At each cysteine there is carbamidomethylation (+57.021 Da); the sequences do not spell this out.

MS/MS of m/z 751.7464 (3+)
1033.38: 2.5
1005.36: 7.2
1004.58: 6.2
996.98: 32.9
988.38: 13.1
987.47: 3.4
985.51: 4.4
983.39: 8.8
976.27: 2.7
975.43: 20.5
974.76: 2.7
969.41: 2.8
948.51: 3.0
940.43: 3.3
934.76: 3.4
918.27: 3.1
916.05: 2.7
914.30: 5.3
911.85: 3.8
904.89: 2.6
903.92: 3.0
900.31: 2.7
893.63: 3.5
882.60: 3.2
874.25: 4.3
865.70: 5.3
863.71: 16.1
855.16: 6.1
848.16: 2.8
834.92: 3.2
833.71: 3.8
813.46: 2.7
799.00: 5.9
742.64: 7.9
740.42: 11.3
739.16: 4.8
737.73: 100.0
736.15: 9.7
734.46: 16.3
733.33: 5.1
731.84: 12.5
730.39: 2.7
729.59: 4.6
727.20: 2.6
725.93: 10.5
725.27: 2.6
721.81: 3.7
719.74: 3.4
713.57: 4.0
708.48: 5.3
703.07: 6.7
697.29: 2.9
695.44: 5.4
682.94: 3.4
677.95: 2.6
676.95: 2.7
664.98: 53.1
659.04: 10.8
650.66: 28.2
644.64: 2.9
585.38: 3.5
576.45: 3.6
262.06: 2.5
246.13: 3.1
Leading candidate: FNPSVLKDSALSTHK(carb)PIEVK, 0.35; or FNPSVLK(carb)DSALSTHKPIEVK, 0.10
Too few site-determining ions to place the modification firmly.
Precursor neutral mass: 2252.217 Da
Fragment ions, taking the likeliest candidate:
1033.38: 2.5 [unassigned]
1005.36: 7.2 [unassigned]
1004.58: 6.2 [b18++]
996.98: 32.9 [y18++]
988.38: 13.1 [b9+]
987.47: 3.4 [unassigned]
985.51: 4.4 [unassigned]
983.39: 8.8 [unassigned]
976.27: 2.7 [unassigned]
975.43: 20.5 [unassigned]
974.76: 2.7 [unassigned]
969.41: 2.8 [unassigned]
948.51: 3.0 [unassigned]
940.43: 3.3 [unassigned]
934.76: 3.4 [unassigned]
918.27: 3.1 [unassigned]
916.05: 2.7 [unassigned]
914.30: 5.3 [unassigned]
911.85: 3.8 [unassigned]
904.89: 2.6 [unassigned]
903.92: 3.0 [unassigned]
900.31: 2.7 [unassigned]
893.63: 3.5 [y7+]
882.60: 3.2 [unassigned]
874.25: 4.3 [unassigned]
865.70: 5.3 [unassigned]
863.71: 16.1 [unassigned]
855.16: 6.1 [y15++]
848.16: 2.8 [unassigned]
834.92: 3.2 [unassigned]
833.71: 3.8 [unassigned]
813.46: 2.7 [unassigned]
799.00: 5.9 [unassigned]
742.64: 7.9 [unassigned]
740.42: 11.3 [b14-H2O++]
739.16: 4.8 [unassigned]
737.73: 100.0 [unassigned]
736.15: 9.7 [unassigned]
734.46: 16.3 [y13++]
733.33: 5.1 [unassigned]
731.84: 12.5 [unassigned]
730.39: 2.7 [unassigned]
729.59: 4.6 [unassigned]
727.20: 2.6 [unassigned]
725.93: 10.5 [unassigned]
725.27: 2.6 [unassigned]
721.81: 3.7 [unassigned]
719.74: 3.4 [unassigned]
713.57: 4.0 [unassigned]
708.48: 5.3 [unassigned]
703.07: 6.7 [unassigned]
697.29: 2.9 [unassigned]
695.44: 5.4 [unassigned]
682.94: 3.4 [unassigned]
677.95: 2.6 [unassigned]
676.95: 2.7 [y12++]
664.98: 53.1 [y18+++]
659.04: 10.8 [y18-H2O+++ or y18-NH3+++]
650.66: 28.2 [unassigned]
644.64: 2.9 [unassigned]
585.38: 3.5 [y5+]
576.45: 3.6 [unassigned]
262.06: 2.5 [b2+]
246.13: 3.1 [y2+]

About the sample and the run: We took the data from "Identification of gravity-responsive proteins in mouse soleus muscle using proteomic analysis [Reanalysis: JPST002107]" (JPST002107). Species: Mus musculus. Recorded for this sample: strain: C57BL/6J; material: soleus muscle; treatment: hypergravity. The peptides result from digestion with trypsin. Spectrometer: LTQ Orbitrap Elite. Low-resolution MS/MS; allow 0.5 m/z on fragment masses.